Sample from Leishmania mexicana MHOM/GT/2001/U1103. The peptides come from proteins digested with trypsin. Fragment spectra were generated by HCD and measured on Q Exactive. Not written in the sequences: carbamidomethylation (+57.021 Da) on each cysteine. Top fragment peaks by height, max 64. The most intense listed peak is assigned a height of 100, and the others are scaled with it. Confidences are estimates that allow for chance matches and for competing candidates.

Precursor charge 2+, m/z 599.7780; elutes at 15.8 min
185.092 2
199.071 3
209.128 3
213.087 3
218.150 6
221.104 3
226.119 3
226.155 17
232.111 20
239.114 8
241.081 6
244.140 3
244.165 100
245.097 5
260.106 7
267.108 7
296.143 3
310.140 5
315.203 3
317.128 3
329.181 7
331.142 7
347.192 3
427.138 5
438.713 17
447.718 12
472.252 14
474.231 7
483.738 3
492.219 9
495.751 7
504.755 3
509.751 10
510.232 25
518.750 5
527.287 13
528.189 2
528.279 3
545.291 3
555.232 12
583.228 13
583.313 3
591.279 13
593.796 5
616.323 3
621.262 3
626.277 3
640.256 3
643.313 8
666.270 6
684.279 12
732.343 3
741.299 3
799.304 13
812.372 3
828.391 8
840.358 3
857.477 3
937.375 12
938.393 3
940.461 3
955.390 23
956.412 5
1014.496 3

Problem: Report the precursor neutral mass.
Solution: Result 1197.541 Da; calc: (m/z − 1.00728) × 2.

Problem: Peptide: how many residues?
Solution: A total of 11 residues.

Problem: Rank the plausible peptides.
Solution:
1) GVCEHTGVDPK 99%

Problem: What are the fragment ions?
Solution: y2-H2O = 226.155, y2 = 244.165, b3 = 317.128, CEH internal = 427.138, CEHT internal = 528.189, a5 = 555.232, b5 = 583.228, y6 = 616.323, b6-H2O = 666.270, b6 = 684.279, b7 = 741.299, a8 = 812.372, b8 = 840.358, b9-H2O = 937.375, b9 = 955.390